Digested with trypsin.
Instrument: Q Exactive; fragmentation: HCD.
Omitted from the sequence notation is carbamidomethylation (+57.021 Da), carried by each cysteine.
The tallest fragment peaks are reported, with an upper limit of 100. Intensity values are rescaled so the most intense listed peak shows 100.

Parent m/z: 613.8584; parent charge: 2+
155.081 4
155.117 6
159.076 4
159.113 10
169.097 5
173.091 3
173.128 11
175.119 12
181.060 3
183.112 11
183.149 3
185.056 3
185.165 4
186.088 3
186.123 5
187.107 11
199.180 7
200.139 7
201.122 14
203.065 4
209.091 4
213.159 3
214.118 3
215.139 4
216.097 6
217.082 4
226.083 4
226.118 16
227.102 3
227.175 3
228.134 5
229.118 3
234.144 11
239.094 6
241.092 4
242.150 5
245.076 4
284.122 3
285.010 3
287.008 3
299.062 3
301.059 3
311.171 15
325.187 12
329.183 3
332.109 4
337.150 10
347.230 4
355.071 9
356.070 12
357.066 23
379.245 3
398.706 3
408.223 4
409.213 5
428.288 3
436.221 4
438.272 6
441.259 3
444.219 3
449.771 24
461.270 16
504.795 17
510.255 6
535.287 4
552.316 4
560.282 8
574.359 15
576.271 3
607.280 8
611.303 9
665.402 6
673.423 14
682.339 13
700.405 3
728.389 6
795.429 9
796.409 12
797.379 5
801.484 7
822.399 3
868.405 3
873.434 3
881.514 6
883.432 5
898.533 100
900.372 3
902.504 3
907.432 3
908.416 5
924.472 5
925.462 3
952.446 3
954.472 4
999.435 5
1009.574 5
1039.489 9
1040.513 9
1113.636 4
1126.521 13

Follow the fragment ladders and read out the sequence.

With m/z 613.8584 and charge 2+, the precursor has a neutral mass of 1225.702 Da.

From a start of water plus a proton (19.018), the y ions read from the C-terminal end:
y2 234.144: +215.126 = a mass that would fit K + S
y3 347.230: +113.086 = L/I
y4 461.270: +114.040 = N
y5 574.359: +113.089 = L/I
y6 673.423: +99.064 = V
y7 801.484: +128.061 = Q
y8 898.533: +97.049 = P
y10 1113.636: +215.103 = a mass that would fit N + T, or Q + S
Whole peptide (MH+) minus the last y ion: 113.07 = L/I

The b series goes from the N-terminus, and its starting value is a proton (1.007):
b2 201.122: +200.115 = a mass that would fit L/I + S, or T + V
b3 329.183: +128.061 = Q

The complement of y 1113.636 lies 87.04 from b 201.122: S

What the steps support is LSQPQVLNL[215.126]; they leave the rest open. I and L are not distinguished.

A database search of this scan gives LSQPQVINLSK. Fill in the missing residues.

SK weighs 215.127, for the gap of 215.126.
Whole peptide: calculated 1225.703 Da, measured 1225.702.

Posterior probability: 99%
Peak annotations: 173.13 is a2 | 183.11 is b2-H2O | 201.12 is b2 | 234.14 is y2 | 311.17 is b3-H2O | 325.19 is internal PQV | 329.18 is b3 | 347.23 is y3 | 408.22 is b4-H2O | 409.21 is b4-NH3 | 438.27 is internal PQVI | 441.26 is y8-NH3^2 | 449.77 is y8^2 | 461.27 is y4 | 504.80 is y9-H2O^2 | 552.32 is internal PQVIN | 574.36 is y5 | 673.42 is y6 | 801.48 is y7 | 881.51 is y8-NH3 | 898.53 is y8 | 1009.57 is y9-NH3 | 1113.64 is y10